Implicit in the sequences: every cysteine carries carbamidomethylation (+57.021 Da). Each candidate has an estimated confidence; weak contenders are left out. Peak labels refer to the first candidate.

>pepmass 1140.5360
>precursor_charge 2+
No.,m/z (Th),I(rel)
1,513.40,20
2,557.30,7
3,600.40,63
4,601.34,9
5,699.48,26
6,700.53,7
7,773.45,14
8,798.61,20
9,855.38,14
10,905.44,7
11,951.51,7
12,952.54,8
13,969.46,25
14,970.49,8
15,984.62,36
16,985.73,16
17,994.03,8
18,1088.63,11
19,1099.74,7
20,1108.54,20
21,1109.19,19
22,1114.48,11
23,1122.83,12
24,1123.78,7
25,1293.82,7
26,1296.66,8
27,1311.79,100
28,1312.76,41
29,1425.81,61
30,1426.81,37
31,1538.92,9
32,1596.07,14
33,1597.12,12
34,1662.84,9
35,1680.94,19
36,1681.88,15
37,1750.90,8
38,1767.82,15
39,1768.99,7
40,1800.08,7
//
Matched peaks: y5 (513.40), y11^2 (557.30), y6 (600.40), y6+i (601.34), y7 (699.48), y7+i (700.53), y8 or y16^2 (798.61), b8 (855.38), b9-H2O (951.51), b9-NH3 (952.54), b9 (969.46), b9+i (970.49), y10 (984.62), y10+i (985.73), y13-H2O (1293.82), b12 (1296.66), y13 (1311.79), y13+i (1312.76), y14 (1425.81), y14+i (1426.81), y15 (1538.92), y16 (1596.07), y16+i (1597.12), b16-H2O (1662.84), b16 (1680.94), b16+i (1681.88), b17-NH3 (1750.90), b17 (1767.82), b17+i (1768.99), y18 (1800.08)
Leading candidate: M(+15.99)M(+15.99)GEGFGINPTEGEVVSPIAGR (near certain, 99%)
Modified residues: oxidation on M1 and oxidation on M2
Chemical formula: C96H154N26O34S2
Monoisotopic mass: 2279.0562 Da
Intensity explained: 84%

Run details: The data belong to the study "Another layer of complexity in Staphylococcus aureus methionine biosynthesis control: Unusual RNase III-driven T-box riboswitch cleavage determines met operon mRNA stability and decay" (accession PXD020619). Sample species: Staphylococcus aureus subsp. aureus str. Newman. Sample details: strain: Newman; material: cells; medium: chemically defined medium without methionine; treatment: methionine addition after methionine deprivation; dose: 10 mM methionine. Proteins were subjected to digestion with trypsin. Fragments were measured at unit resolution, so match them within 0.5 m/z.